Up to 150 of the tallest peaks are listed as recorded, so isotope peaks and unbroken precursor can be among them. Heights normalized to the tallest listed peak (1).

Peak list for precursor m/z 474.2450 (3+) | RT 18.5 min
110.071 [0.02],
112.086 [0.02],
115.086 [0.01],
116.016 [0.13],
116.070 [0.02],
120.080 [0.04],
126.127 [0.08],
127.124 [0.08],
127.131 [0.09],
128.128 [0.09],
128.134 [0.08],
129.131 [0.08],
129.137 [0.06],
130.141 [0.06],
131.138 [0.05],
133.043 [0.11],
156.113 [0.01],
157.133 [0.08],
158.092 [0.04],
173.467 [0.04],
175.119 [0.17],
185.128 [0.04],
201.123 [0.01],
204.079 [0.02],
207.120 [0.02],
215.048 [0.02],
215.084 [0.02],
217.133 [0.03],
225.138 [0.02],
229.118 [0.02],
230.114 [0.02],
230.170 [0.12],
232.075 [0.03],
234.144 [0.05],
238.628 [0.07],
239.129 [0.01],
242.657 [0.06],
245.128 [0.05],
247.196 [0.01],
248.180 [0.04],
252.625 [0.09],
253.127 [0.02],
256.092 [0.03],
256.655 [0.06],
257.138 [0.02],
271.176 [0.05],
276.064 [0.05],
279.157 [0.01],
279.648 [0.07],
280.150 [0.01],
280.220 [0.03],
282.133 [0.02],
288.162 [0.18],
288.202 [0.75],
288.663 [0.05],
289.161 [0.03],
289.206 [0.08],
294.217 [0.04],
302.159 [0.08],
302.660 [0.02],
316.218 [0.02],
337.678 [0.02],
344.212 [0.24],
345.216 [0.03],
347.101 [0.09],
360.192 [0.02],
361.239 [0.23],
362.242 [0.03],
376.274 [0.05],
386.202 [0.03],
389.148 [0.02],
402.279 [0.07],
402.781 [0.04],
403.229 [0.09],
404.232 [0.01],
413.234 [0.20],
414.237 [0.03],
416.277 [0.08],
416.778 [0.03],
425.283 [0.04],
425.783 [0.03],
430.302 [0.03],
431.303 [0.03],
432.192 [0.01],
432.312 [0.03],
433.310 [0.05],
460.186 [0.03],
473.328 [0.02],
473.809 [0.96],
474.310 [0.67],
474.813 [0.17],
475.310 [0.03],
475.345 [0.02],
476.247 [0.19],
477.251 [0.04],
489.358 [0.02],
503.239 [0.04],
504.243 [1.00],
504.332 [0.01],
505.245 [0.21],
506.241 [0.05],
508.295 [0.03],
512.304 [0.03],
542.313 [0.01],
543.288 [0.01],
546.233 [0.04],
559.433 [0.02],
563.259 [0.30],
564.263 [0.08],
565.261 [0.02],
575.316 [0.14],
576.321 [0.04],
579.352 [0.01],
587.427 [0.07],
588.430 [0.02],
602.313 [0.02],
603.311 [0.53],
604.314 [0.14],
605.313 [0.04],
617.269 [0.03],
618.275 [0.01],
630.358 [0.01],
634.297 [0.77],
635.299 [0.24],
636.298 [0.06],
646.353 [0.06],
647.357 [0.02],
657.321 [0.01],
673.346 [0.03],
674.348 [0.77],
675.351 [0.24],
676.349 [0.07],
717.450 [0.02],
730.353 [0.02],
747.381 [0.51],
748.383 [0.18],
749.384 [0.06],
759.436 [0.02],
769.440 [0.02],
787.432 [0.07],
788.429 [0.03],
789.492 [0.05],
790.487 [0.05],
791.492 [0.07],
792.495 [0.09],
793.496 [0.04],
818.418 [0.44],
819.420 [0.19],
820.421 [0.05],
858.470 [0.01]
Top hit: (+229.16)-NC(+57.02)VAIAC(+57.02)DLR (confident, 99%)
Mods: a TMT 6/10/11-plex tag on the N-terminus, carbamidomethylation on C2 and carbamidomethylation on C7
Calculated monoisotopic mass: 1419.7165 Da
Error: -2.4 ppm
Matched intensity: 65%
Bonds covered: 9 of 9
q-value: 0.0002
Neutral mass: 1419.713 Da
Order taken from the database: none
Identified fragments:
y1 +R 175.119
y2 +L 288.202
y3 +D 403.229
y4 +C(+57.02) 563.259
y4^2 282.133
y5 +A 634.297
y6 +I 747.381
y7 +A 818.418
b1 +(+229.16)-N 344.212
b2 +C(+57.02) 504.243
b3 +V 603.311
b4 +A 674.348
b5 +I 787.432
b6 +A 858.470
y1-17 158.092
y2-17 271.176
y3-17 386.202
y4-17 546.233
y5-17 617.269
y6-17 730.353
b4-17 657.321
a1 316.218
a2 476.247
a3 575.316
a4 646.353
a5 759.436
int(AI-28) 157.133
int(AI) 185.128
int(DL-28) 201.123
int(AC(+57.02)-28) 204.079
int(DL) 229.118
int(AC(+57.02)) 232.075
int(C(+57.02)D) 276.064
int(AC(+57.02)D) 347.101
int(C(+57.02)DL) 389.148
int(IAC(+57.02)D) 460.186
imm. R-17 112.086
imm. C(cam) 133.043
whole tag 230.170
reporter 126.127
reporter 127.124
reporter 127.131
reporter 128.128
reporter 128.134
reporter 129.131
reporter 129.137
reporter 130.141
reporter 131.138
y2 isotope 289.206
b1 isotope 345.216
y3 isotope 404.232
a2 isotope 477.251
b2 isotope 505.245
y4 isotope 564.263
y4 2nd isotope 565.261
a3 isotope 576.321
b3 isotope 604.314
b3 2nd isotope 605.313
y5-17 isotope 618.275
y5 isotope 635.299
y5 2nd isotope 636.298
a4 isotope 647.357
b4 isotope 675.351
b4 2nd isotope 676.349
y6 isotope 748.383
y6 2nd isotope 749.384
b5 isotope 788.429
y7 isotope 819.420
y7 2nd isotope 820.421

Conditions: The biological source of the sample is Thermochaetoides thermophila. The study asks how the thermophilic fungus Chaetomium thermophilum adapts to high temperature. Mycelia grown for 3 days at the minimum, optimum and maximum growth temperatures (30, 50 and 55 °C) were compared by TMT-labelled quantitative proteomics and HILIC-enriched N-glycoproteomics. Sample conditions: strain: CGMCC 3.17990; material: mycelium; medium: CCM medium; time: 3 days growth; temperature: 30, 50 and 55 °C mixed in one TMT set; fraction: 3. Digested with trypsin. Instrument used: Q Exactive Plus. Fragmentation used: HCD.